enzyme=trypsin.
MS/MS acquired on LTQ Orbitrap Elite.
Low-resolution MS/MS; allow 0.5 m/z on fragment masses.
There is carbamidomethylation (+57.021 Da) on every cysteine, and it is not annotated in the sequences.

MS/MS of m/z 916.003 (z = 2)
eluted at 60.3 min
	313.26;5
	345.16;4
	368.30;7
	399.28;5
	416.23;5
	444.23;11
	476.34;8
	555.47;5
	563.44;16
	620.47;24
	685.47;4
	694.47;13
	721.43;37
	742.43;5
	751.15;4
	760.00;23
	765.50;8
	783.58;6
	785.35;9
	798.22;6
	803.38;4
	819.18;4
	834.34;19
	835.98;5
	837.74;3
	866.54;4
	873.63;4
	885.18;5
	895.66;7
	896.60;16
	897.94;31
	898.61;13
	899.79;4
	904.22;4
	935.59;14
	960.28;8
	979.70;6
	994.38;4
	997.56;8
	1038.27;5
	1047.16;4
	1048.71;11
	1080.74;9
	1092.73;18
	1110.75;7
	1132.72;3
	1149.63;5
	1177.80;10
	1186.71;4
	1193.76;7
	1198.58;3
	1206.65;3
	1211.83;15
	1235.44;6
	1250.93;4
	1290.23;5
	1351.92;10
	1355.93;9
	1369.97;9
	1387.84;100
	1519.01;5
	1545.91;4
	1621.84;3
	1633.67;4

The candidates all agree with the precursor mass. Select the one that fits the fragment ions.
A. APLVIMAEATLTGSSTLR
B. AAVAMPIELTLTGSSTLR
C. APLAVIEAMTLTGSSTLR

B

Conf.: 99%
Matched peaks:
313.26  b4
416.23  a5
444.23  b5
476.34  y4
563.44  y5
620.47  y6
685.47  y13-H2O^2
694.47  y13^2
721.43  y7
760.00  y14^2
765.50  b8-H2O
783.58  b8
896.60  b9
935.59  y9
979.70  b10-H2O
997.56  b10
1048.71  y10
1092.73  b11-H2O
1110.75  b11
1177.80  y11
1193.76  b12-H2O
1211.83  b12
1355.93  b14
1387.84  y13
1519.01  y14